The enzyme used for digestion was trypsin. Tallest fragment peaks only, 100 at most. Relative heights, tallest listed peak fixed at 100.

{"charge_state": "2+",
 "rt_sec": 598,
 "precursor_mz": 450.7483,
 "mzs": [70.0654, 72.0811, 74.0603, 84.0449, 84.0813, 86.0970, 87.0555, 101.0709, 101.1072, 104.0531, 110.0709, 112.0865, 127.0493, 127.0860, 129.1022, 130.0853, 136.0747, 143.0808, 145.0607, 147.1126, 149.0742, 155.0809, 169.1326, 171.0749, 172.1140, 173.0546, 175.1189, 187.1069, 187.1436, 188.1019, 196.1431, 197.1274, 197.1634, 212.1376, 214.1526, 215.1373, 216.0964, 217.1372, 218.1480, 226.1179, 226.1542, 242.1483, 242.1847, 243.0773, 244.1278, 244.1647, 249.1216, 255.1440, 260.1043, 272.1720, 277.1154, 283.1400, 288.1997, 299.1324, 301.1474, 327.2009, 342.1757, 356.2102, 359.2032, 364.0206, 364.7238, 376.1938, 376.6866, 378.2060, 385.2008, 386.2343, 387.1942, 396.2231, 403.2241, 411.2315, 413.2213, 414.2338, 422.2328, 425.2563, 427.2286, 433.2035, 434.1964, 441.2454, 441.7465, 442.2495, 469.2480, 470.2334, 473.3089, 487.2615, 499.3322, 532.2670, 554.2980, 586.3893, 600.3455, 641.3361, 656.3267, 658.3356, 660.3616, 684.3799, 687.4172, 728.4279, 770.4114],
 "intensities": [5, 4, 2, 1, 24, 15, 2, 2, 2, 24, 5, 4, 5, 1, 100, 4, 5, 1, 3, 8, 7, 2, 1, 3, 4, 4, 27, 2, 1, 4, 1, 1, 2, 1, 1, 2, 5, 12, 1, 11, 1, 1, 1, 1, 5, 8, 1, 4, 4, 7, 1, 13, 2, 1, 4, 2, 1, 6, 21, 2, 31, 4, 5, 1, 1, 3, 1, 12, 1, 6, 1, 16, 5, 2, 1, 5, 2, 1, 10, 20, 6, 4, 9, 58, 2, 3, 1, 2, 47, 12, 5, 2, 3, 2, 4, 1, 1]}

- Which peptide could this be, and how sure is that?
  GDKLQSPR, firm

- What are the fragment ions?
  - 487.26: y4
- 600.35: y5
- 364.72: y6++
- 175.12: y1
- 84.08: Imm-K-NH3
- 359.20: y3
- 414.23: b4
- 86.10: Imm-L/I
- 283.14: b3-H2O
- 396.22: b4-H2O
- 441.75: precursor-H2O++
- 272.17: y2
- 356.21: y6-NH3++
- 469.25: y4-H2O
- 244.13: int. DK
- 422.23: y7++
- 216.10: int. QS
- 70.07: Imm-P
- 255.14: y2-NH3
- 173.05: b2
- 301.15: b3
- 470.23: y4-NH3
- 112.09: Imm-R-NH3
- 188.10: int. QS-CO
- 145.06: a2
- 101.11: Imm-K
- 101.07: Imm-Q
- 342.18: y3-NH3
- 242.15: int. LQ
- 242.18: int. KL
- 84.04: Imm-Q-NH3
- 214.15: int. LQ-CO

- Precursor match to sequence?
  Computed m/z 450.7485, giving -0.5 ppm error.